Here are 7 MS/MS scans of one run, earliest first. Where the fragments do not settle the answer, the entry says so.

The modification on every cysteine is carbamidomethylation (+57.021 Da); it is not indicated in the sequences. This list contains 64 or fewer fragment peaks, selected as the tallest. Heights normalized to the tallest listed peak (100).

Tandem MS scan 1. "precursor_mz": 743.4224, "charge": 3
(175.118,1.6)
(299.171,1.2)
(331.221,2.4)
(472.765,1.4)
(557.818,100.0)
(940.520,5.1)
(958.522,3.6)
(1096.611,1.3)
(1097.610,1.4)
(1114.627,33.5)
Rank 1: ETRPLAKTKSWALVEVLER via the M+2 peak
Match confidence: 30%
Close rivals: LLRM[Oxidation]VGLTLEAEGLRTAVGGR [15%]
Neutral mass: 2227.245 Da (M+2 peak)
Fragment ions for the leading candidate: 175.118 is y1+, 299.171 is b5++, 557.818 is y9++, 1096.611 is y9-H2O+, 1097.610 is y9-NH3+, 1114.627 is y9+

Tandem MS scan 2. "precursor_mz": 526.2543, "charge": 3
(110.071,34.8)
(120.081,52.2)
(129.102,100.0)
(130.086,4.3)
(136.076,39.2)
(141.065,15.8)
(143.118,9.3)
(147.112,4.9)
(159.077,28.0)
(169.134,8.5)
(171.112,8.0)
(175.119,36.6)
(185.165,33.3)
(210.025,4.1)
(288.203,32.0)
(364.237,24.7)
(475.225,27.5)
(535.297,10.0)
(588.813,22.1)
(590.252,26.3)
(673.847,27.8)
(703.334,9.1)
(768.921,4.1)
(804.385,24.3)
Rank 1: VAAGMQDVTLDGQDR via the M+1 peak
Match confidence: 90%
Chemical formula: C63H106N20O25S | Protein match: Methyl-accepting chemotaxis protein McpA (mcpA, Q88KP1) | Protein's organism: Pseudomonas putida | Neutral mass: 1575.741 Da (M+1 peak) | Stretches of unproven order: V1-A2, A3-V8, G12-D14
Fragment ions: 143.118 is a2+, 171.112 is b2+, 175.119 is y1+, 475.225 is y4+, 590.252 is y5+, 703.334 is y6+, 804.385 is y7+

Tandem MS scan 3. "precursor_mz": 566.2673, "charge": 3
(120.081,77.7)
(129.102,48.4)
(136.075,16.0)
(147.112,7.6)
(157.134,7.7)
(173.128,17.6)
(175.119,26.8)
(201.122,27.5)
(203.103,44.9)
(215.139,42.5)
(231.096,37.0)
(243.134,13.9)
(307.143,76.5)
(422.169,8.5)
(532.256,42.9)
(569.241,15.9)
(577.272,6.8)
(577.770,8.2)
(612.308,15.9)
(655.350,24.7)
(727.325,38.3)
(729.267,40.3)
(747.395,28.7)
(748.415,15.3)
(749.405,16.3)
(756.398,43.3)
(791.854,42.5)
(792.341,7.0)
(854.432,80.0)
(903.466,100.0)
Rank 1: LEARPTADLCFDCK via the M+1 peak
Match confidence: 99%
Chemical formula: C71H114N20O24S2 | Protein match: RNA polymerase-binding transcription factor DksA (dksA, Q88DX5) | Protein's organism: Pseudomonas putida | Neutral mass: 1695.780 Da (M+1 peak) | Stretches of unproven order: A3-D8
Fragment ions: 120.081 is Imm-F, 129.102 is y1-H2O+, 147.112 is y1+, 215.139 is a2+, 243.134 is b2+, 307.143 is y2+, 422.169 is y3+, 569.241 is y4+, 727.325 is y12++, 729.267 is y5+, 791.854 is y13++, 854.432 is b8+

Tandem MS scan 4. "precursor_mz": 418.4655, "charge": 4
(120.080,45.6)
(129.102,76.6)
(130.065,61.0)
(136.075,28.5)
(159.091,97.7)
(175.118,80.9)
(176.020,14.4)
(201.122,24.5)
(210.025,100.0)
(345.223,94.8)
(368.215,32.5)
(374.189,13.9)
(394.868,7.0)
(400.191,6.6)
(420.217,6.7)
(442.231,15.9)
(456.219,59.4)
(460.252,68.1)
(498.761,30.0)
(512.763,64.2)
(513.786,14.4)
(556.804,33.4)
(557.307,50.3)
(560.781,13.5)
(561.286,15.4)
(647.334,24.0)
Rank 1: ERNPERELWDGLR via the M+1 peak
Match confidence: 99%
Chemical formula: C71H112N24O23 | Protein match: Xaa-Pro aminopeptidase (pepP, Q88CI1) | Protein's organism: Pseudomonas putida | Neutral mass: 1669.833 Da (M+1 peak) | Stretches of unproven order: E1-N3, P4-E7, G11-L12
Fragment ions: 159.091 is Imm-W, 175.118 is y1+, 345.223 is y3+, 400.191 is b3+, 456.219 is b7++, 460.252 is y4+, 512.763 is b8++

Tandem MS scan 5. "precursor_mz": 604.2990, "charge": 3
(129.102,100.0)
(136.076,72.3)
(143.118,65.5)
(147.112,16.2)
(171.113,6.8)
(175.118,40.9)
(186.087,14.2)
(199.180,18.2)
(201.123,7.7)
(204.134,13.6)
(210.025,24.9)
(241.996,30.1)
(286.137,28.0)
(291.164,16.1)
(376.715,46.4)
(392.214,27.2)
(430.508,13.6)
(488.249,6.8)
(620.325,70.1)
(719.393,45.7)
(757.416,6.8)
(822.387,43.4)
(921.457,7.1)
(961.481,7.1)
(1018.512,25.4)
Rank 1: GIYCANLGGGQVDITSGK via the M+1 peak
Match confidence: 98%
Chemical formula: C76H124N22O27S | Protein match: Protease involved in Microcin B17 maturation and in sensitivity to the DNA gyrase inhibitor LetD (tldD, Q88PB0) | Protein's organism: Pseudomonas putida | Neutral mass: 1809.875 Da (M+1 peak) | Stretches of unproven order: G1-I2, Y3-L7, G9-Q11, D13-I14
Fragment ions: 129.102 is y1-H2O+, 136.076 is Imm-Y, 143.118 is a2+, 147.112 is y1+, 171.113 is b2+, 186.087 is int(AN), 204.134 is y2+, 291.164 is y3+, 392.214 is y4+, 620.325 is y6+, 719.393 is y7+, 961.481 is y10+, 1018.512 is y11+

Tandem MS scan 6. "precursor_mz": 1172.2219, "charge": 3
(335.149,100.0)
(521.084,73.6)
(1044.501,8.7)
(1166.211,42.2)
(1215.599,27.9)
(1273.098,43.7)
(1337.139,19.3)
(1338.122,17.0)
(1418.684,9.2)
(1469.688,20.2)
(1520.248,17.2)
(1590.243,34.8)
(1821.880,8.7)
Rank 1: AQEFTTYKDGQSAMMIHVLQGERELISDCR via the M+1 peak
Match confidence: 60%
Neutral mass: 3513.644 Da (M+1 peak)
Fragment ions: 335.149 is y2+, 1166.211 is prec-NH3+++, 1215.599 is y21++, 1273.098 is y22++, 1337.139 is y23++, 1418.684 is y24++, 1590.243 is b28++

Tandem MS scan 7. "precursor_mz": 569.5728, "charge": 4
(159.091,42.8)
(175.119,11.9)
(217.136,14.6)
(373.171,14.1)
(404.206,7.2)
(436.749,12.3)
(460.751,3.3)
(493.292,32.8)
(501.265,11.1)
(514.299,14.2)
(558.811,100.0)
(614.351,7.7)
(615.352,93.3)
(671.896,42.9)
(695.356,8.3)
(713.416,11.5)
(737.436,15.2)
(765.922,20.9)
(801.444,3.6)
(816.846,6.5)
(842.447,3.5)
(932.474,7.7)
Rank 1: TNKVISTGMLLMLAEIDRLR via the M+1 peak
Match confidence: 90%
Chemical formula: C98H176N28O29S2 | Protein match: ATP-binding protein (PP_3024, Q88IH5) | Protein's organism: Pseudomonas putida | Neutral mass: 2274.262 Da (M+1 peak) | Stretches of unproven order: T1-T7, A14-L19
Fragment ions: 175.119 is y1+, 436.749 is y7++, 493.292 is y8++, 558.811 is y9++, 615.352 is y10++, 671.896 is y11++, 765.922 is y13++, 801.444 is b8+, 932.474 is b9+

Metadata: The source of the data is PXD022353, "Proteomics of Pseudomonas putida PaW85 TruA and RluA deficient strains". Sample species: Pseudomonas putida KT2440. Recorded for this sample: strain: PaW85 (KT2440 isogenic); material: whole cells; genotype: truA deletion; medium: M9 glucose + casamino acids; time: mid-log phase. Peptides were generated by digestion with trypsin. Acquisition was done on LTQ Orbitrap XL.